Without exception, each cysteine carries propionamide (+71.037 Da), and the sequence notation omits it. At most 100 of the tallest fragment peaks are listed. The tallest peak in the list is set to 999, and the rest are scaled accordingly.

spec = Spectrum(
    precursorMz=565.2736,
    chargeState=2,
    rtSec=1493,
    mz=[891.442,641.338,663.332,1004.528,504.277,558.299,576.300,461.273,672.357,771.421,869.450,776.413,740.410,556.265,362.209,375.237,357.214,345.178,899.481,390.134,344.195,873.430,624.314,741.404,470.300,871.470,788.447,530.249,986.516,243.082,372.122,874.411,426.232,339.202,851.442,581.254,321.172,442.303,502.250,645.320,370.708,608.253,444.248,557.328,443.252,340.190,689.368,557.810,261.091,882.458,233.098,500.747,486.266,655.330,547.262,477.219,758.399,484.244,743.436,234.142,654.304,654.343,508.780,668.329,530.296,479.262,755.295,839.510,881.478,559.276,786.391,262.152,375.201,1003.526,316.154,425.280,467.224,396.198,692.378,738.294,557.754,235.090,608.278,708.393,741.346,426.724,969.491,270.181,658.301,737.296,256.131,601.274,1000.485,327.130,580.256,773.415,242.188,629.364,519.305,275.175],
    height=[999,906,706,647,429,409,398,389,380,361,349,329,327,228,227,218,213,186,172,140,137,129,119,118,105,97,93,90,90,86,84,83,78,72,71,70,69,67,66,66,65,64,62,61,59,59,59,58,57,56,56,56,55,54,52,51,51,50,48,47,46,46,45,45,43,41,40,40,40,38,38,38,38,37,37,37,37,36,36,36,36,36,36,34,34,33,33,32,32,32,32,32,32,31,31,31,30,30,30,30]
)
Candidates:
* EMEVHELSR | firm
Modifications: none; Elemental formula: C46H76N14O17S; Monoisotopic mass: 1128.5234 Da; Cleavages seen: 7 of 8; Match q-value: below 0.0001; Protein's organism: Homo sapiens; Neutral mass: 1128.533 Da
Peak labels: 641.338 [y(5)]; 504.277 [y(4)]; 869.450 [y(7)]; 740.410 [y(6)]; 556.265 [p-18^2]; 375.237 [y(3)]; 390.134 [b(3)]; 624.314 [y(5)-17]; 243.082 [b(2)-18]; 372.122 [b(3)-18]; 851.442 [y(7)-18]; 321.172 [y(5)^2]; 370.708 [y(6)^2]; 608.253 [b(5)-18]; 261.091 [b(2)]; 233.098 [a(2)]; 500.747 [y(8)^2]; 486.266 [y(4)-18]; 479.262 [internal VHEL]; 755.295 [b(6)]; 262.152 [y(2)]; 467.224 [internal HELS]; 737.296 [b(6)-18]; 1000.485 [y(8)]

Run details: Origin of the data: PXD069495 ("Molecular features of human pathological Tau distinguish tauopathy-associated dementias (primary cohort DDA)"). Species sampled: Homo sapiens. The sample: material: cerebral cortex; clinical group: chronic traumatic encephalopathy; extract: sarkosyl-insoluble fraction. The peptides result from digestion with trypsin. MS used: timsTOF Pro.